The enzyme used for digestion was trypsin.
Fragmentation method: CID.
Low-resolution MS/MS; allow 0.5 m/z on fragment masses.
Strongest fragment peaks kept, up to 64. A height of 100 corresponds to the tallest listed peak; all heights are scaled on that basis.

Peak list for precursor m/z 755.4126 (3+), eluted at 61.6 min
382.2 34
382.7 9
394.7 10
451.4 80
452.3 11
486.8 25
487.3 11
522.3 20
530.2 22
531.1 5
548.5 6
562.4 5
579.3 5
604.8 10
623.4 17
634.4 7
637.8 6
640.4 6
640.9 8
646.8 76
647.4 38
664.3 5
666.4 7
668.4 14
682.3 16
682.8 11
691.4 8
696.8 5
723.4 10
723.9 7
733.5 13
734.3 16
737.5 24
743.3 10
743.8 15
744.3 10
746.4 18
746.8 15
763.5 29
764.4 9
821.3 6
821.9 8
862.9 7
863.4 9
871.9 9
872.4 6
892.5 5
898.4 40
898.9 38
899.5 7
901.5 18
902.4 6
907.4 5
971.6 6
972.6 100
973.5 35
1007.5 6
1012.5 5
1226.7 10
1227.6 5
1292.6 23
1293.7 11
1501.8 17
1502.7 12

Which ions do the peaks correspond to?
382.2: y4++
394.7: b5++
451.4: y1
452.3: y1 iso1
486.8: b7++
487.3: b2-H2O
562.4: y2-NH3
579.3: y2
634.4: b3
637.8: y9-H2O++
646.8: y9++
666.4: y3
682.3: y10++
691.4: b4
746.4: y4-NH3
763.5: y4
764.4: y4 iso1
892.5: y5
898.4: b15-H2O++
901.5: b6
902.4: b6 iso1
907.4: b15++
972.6: b7
973.5: b7 iso1
1007.5: y6
1292.6: y9
1293.7: y9 iso1
1501.8: b12
1502.7: b12 iso1

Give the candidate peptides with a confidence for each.
(tmtpro)-SLEGPLAPSTDEPSQK(tmtpro) (confidence 0.99)

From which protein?
Kelch-like protein 6 (KLHL6, Q8WZ60), residues 19 to 34.